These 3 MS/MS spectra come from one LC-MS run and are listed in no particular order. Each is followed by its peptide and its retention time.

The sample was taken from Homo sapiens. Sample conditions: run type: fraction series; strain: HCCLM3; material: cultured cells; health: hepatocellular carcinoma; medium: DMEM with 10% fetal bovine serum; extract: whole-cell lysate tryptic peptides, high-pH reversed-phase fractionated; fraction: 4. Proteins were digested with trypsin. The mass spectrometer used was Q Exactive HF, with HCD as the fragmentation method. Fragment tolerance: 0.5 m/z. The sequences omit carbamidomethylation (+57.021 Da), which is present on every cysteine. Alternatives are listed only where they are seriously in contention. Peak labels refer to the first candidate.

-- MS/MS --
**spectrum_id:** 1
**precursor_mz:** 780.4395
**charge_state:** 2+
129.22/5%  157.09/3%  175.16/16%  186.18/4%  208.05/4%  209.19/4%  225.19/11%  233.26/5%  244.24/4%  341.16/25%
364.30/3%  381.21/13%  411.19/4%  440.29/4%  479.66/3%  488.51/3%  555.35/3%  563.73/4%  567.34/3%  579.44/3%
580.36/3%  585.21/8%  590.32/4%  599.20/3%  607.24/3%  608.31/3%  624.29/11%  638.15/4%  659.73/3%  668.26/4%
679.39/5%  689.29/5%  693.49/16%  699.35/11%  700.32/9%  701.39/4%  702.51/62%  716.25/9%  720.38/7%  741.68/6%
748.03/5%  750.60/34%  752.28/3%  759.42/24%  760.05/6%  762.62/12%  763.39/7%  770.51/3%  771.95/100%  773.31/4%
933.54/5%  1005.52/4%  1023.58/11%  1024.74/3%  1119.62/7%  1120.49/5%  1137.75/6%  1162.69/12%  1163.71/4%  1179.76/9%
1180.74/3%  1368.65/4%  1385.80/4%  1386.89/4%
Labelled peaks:
m/z 157.09: y1-H2O
m/z 175.16: y1
m/z 225.19: b2
m/z 364.30: b3-NH3
m/z 381.21: b3
m/z 567.34: y5-H2O
m/z 579.44: a5
m/z 590.32: b5-NH3
m/z 607.24: b5
m/z 693.49: b12++
m/z 702.51: b6-H2O
m/z 720.38: b6
m/z 1162.69: y10-NH3
m/z 1163.71: y10-NH3 iso1
m/z 1179.76: y10
m/z 1180.74: y10 iso1
m/z 1385.80: b12
m/z 1386.89: b12 iso1
Proposed sequence: SHRPELVRPALER
Probability: 99%
Could also be: nothing close
Eluted at 23.3 min

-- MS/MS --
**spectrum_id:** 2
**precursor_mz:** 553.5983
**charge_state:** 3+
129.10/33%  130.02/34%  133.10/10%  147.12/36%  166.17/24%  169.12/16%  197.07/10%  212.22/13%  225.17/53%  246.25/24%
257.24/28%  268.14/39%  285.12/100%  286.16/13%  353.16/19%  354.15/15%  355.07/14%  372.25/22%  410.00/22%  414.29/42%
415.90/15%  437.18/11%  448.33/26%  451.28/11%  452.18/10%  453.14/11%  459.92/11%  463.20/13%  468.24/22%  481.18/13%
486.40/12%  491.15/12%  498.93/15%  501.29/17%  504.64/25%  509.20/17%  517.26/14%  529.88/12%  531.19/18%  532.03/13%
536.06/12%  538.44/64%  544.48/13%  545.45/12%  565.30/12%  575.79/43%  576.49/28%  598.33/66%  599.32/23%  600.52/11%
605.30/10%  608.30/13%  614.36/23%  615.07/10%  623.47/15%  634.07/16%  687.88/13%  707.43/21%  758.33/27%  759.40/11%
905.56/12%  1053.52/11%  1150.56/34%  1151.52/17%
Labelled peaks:
m/z 129.10: y1-H2O
m/z 147.12: y1
m/z 246.25: y2
m/z 285.12: b2
m/z 372.25: b3
m/z 414.29: y4
m/z 448.33: y8++
m/z 451.28: b8++
m/z 481.18: a4
m/z 498.93: y9++
m/z 501.29: y5
m/z 509.20: b4
m/z 531.19: b9++
m/z 575.79: y11++
m/z 598.33: y6
m/z 599.32: y6 iso1
m/z 614.36: b11-H2O++
m/z 623.47: b11++
m/z 687.88: y13++
m/z 707.43: b13++
m/z 758.33: y7
m/z 759.40: y7 iso1
m/z 1053.52: y10
m/z 1150.56: y11
m/z 1151.52: y11 iso1
Proposed sequence: FHSHPGTHCPSPAVK
Probability: 99%
Could also be: nothing close
Eluted at 12.1 min

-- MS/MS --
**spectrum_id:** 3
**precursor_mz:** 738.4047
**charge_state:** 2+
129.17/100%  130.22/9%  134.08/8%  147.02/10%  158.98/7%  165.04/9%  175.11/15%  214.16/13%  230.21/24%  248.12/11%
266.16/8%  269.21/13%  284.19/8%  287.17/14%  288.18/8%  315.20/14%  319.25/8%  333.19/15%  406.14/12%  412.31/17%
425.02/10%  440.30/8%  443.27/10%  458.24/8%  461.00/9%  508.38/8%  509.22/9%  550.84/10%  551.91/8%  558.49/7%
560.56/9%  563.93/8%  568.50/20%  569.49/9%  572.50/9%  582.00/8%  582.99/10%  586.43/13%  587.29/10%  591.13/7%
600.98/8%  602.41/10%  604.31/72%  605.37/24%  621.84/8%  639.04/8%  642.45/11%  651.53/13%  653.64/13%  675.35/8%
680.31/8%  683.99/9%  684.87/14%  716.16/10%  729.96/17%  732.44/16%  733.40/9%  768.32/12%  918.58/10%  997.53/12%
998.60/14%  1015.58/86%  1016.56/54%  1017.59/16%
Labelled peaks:
m/z 129.17: y1-H2O
m/z 147.02: y1 or a2
m/z 175.11: b2
m/z 214.16: b3-H2O
m/z 230.21: y2-H2O
m/z 248.12: y2
m/z 315.20: b4-H2O
m/z 319.25: y3
m/z 333.19: b4
m/z 406.14: y4
m/z 443.27: b5-H2O
m/z 508.38: y10++
m/z 558.49: b6
m/z 572.50: y11++
m/z 604.31: y6
m/z 605.37: y6 iso1
m/z 651.53: y13++
m/z 732.44: y7
m/z 733.40: y7 iso1
m/z 918.58: y9
m/z 997.53: y10-H2O
m/z 998.60: y10-NH3
m/z 1015.58: y10
m/z 1016.56: y10 iso1
Proposed sequence: SSGTKPSVKPTSATK
Probability: 99%
Could also be: nothing close
Eluted at 9.5 min